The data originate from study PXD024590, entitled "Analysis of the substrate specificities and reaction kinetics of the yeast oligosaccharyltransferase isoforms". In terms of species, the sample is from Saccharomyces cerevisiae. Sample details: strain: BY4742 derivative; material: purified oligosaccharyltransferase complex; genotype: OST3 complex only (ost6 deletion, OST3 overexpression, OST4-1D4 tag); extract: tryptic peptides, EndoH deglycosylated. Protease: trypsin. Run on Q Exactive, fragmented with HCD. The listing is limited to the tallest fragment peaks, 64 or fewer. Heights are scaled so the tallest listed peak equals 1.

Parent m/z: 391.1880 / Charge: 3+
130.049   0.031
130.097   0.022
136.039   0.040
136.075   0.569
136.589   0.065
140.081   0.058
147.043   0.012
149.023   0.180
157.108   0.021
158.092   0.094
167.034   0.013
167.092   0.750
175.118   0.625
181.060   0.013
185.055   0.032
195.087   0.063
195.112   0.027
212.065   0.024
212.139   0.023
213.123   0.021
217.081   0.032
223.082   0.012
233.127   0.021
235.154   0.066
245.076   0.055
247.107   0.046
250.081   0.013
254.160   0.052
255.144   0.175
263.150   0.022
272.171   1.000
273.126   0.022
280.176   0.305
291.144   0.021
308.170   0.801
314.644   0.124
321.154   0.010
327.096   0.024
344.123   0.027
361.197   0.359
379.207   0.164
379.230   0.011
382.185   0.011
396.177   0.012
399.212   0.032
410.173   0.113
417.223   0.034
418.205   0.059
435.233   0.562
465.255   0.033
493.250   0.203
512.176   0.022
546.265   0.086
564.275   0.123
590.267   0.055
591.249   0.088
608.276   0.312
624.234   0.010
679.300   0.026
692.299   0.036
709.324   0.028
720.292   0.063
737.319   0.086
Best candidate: (+57.02)-HLANDEYPR (confidence 0.55) or H(+57.02)LANDEYPR (confidence 0.35)
Species: Saccharomyces cerevisiae
Labelled peaks, taking the likeliest candidate:
130.049   0.031 <unassigned>
130.097   0.022 <unassigned>
136.039   0.040 <unassigned>
136.075   0.569 <imm(Y)>
136.589   0.065 <y2^2>
140.081   0.058 <unassigned>
147.043   0.012 <unassigned>
149.023   0.180 <unassigned>
157.108   0.021 <y1-18>
158.092   0.094 <y1-17>
167.034   0.013 <unassigned>
167.092   0.750 <a1>
175.118   0.625 <y1>
181.060   0.013 <unassigned>
185.055   0.032 <unassigned>
195.087   0.063 <b1>
195.112   0.027 <unassigned>
212.065   0.024 <unassigned>
212.139   0.023 <unassigned>
213.123   0.021 <unassigned>
217.081   0.032 <internal DE-28>
223.082   0.012 <unassigned>
233.127   0.021 <unassigned>
235.154   0.066 <unassigned>
245.076   0.055 <internal DE>
247.107   0.046 <unassigned>
250.081   0.013 <unassigned>
254.160   0.052 <y2-18>
255.144   0.175 <y2-17>
263.150   0.022 <unassigned>
272.171   1.000 <y2>
273.126   0.022 <unassigned>
280.176   0.305 <a2>
291.144   0.021 <unassigned>
308.170   0.801 <b2>
314.644   0.124 <unassigned>
321.154   0.010 <unassigned>
327.096   0.024 <unassigned>
344.123   0.027 <unassigned>
361.197   0.359 <b3-18>
379.207   0.164 <b3>
379.230   0.011 <unassigned>
382.185   0.011 <unassigned>
396.177   0.012 <unassigned>
399.212   0.032 <unassigned>
410.173   0.113 <unassigned>
417.223   0.034 <y3-18>
418.205   0.059 <y3-17>
435.233   0.562 <y3>
465.255   0.033 <a4>
493.250   0.203 <b4>
512.176   0.022 <unassigned>
546.265   0.086 <y4-18>
564.275   0.123 <y4>
590.267   0.055 <b5-18>
591.249   0.088 <b5-17>
608.276   0.312 <b5>
624.234   0.010 <unassigned>
679.300   0.026 <y5>
692.299   0.036 <unassigned>
709.324   0.028 <a6>
720.292   0.063 <b6-17>
737.319   0.086 <b6>